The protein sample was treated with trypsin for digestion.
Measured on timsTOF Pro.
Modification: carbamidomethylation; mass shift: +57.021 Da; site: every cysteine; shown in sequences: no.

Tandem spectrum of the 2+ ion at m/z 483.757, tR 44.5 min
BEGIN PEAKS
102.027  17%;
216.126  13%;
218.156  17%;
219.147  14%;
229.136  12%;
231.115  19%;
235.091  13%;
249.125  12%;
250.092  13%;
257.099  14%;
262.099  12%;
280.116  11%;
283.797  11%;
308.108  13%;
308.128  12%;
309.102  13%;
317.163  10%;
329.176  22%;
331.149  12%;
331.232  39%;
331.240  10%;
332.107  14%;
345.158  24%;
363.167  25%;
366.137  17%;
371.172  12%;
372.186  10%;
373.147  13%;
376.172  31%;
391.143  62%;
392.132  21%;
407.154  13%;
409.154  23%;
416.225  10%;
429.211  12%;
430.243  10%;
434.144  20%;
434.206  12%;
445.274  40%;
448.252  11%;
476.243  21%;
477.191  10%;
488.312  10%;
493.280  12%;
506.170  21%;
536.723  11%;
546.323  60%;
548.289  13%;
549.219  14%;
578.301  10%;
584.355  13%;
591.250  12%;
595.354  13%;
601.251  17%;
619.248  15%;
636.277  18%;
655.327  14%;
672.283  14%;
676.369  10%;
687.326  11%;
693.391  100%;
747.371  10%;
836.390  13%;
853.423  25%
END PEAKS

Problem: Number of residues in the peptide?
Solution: Residues: 8.

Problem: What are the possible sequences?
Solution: LCFTNLAK, almost certain, 98%

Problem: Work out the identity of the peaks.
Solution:
y3	331.232
internal FTN	363.167
internal CFT-H2O	391.143
internal CFT	409.154
y4	445.274
y5	546.323
b5-NH3	619.248
b5	636.277
y6-NH3	676.369
y6	693.391
y7-NH3	836.390
y7	853.423

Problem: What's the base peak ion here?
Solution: At m/z 693.391: y6, corresponding to the last 6 residues (FTNLAK), charge 1+.